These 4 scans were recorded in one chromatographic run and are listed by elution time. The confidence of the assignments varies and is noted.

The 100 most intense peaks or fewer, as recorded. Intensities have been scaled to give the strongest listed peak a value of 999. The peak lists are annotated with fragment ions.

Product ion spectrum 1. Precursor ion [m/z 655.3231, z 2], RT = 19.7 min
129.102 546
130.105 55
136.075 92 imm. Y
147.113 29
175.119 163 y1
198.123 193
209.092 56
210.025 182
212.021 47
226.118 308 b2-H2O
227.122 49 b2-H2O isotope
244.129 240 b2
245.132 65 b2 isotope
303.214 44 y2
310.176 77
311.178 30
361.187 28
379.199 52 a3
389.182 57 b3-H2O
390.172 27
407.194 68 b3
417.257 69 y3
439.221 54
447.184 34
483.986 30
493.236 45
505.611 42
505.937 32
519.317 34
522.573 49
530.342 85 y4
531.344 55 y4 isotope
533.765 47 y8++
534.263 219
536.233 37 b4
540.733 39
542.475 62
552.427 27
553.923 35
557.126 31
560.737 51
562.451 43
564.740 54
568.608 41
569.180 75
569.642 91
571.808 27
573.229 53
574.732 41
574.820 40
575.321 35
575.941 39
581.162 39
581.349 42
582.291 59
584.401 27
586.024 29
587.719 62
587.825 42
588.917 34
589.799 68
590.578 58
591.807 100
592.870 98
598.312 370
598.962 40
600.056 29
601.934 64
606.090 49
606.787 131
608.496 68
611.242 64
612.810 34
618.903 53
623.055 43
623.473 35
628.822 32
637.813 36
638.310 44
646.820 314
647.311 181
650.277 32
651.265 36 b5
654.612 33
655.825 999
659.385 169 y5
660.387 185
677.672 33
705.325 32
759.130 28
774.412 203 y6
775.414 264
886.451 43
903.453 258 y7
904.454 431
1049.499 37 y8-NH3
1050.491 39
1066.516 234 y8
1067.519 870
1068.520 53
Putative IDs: {"(+27.99)-SKYEDEINKR": "65%", "S(+27.99)KYEDEINKR": "25%"}
The site of the modification is ambiguous.

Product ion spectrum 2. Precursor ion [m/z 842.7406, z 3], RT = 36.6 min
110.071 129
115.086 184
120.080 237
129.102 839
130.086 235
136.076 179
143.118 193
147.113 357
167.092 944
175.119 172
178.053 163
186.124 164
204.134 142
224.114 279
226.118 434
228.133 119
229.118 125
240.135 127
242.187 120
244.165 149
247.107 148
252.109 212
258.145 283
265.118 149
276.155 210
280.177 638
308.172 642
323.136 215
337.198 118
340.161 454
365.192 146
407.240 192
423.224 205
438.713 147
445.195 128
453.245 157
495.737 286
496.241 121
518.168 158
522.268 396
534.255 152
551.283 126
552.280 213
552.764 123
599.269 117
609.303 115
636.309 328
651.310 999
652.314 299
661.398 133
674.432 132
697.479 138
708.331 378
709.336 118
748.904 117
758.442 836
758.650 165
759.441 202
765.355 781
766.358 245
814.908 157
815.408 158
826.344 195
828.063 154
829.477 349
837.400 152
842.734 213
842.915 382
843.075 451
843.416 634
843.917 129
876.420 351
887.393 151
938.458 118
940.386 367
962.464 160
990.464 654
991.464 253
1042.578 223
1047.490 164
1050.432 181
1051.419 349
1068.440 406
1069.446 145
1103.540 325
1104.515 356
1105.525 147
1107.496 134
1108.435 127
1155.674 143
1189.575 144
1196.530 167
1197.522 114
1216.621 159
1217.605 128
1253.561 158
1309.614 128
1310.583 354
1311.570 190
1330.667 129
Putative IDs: no confident match

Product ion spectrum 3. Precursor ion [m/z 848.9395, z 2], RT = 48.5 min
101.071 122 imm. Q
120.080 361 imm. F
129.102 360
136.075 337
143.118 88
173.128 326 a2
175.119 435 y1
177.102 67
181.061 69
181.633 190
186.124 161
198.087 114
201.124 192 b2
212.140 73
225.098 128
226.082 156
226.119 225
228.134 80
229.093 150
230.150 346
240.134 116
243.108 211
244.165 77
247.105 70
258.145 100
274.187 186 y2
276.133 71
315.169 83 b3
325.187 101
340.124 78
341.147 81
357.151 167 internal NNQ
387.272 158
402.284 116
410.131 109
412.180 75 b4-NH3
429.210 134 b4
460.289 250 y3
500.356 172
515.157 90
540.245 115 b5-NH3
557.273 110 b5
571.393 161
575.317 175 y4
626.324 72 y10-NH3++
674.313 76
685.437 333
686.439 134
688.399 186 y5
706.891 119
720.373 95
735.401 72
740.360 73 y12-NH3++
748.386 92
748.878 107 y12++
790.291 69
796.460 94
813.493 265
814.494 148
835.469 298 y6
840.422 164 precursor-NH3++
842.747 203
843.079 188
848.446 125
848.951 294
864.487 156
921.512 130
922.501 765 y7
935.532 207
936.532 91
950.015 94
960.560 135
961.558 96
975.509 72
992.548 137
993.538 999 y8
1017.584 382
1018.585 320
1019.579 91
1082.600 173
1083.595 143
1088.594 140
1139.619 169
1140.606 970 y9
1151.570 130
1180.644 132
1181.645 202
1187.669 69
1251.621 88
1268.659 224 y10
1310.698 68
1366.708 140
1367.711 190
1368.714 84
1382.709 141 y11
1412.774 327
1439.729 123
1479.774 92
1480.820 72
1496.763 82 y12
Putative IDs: {"SLNNQFASFIDK(+58.01)VR": "75%"}

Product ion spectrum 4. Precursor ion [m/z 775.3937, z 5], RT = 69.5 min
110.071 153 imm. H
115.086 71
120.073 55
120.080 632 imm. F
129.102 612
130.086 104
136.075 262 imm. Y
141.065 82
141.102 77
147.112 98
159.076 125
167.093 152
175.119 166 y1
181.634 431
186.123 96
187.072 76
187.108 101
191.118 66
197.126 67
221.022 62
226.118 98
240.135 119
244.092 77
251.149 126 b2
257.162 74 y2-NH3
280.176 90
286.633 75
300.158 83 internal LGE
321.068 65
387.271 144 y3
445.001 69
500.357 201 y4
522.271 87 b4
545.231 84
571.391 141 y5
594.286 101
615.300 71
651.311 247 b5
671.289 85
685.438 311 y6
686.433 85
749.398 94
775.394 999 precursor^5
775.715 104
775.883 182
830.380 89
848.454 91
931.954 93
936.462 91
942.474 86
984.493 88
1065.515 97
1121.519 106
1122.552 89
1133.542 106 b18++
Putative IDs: {"HLVD(+57.02)EPQNLIKQNC(+57.02)DQFEKLGEYGFQNALIVR": "20%", "(+57.02)-HLVDEPQNLIKQNC(+57.02)DQFEKLGEYGFQNALIVR": "10%"}
The site of the modification is ambiguous.

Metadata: Species of origin: Mus musculus. The sample: material: keratinocytes; genotype: Cre-inducible TurboID-MAP3K1 transgenic. The proteins had been digested by trypsin. Instrument = Orbitrap Eclipse; fragmentation = HCD.